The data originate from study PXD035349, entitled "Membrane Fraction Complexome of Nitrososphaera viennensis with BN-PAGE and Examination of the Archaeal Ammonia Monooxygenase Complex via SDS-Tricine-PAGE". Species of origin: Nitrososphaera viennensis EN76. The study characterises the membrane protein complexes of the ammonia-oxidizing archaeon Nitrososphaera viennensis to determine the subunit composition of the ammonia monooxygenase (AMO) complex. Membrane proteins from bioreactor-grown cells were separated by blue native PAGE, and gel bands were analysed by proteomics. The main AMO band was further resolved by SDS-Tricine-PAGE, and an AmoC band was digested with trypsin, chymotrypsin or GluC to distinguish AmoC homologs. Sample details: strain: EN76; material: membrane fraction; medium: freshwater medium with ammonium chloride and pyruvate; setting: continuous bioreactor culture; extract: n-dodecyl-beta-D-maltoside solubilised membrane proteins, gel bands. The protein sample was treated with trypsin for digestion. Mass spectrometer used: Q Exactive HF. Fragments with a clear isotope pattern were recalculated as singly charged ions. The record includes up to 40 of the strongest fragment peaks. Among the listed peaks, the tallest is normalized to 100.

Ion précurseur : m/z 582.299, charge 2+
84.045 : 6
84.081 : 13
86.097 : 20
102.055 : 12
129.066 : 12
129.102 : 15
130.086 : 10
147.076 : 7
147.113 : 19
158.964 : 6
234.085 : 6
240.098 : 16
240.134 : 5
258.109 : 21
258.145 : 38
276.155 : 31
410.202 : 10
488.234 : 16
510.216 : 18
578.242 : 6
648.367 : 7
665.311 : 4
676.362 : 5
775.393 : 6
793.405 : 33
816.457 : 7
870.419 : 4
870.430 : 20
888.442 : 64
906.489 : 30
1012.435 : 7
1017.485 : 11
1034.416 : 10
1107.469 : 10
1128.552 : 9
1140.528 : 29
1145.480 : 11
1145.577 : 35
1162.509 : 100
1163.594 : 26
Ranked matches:
1) EQIGLIPDEK + a sodium ion in place of a proton (+21.982 Da) (site open): 0.90
Taxon: Nitrososphaera viennensis
Assigned peaks:
b8: 888.442
y2-H2O: 258.145
y7: 793.405
y2: 276.155
y8: 906.489
parent: 1163.594
b2: 258.109
b8-H2O: 870.430
immonium L/I: 86.097
y1: 147.113
y4: 510.216
b2-H2O: 240.098
y1-H2O: 129.102
immonium K-NH3: 84.081
a1: 102.055
b9: 1017.485
b4-H2O: 410.202
y1-NH3: 130.086
y7-H2O: 775.393
immonium E-H2O: 84.045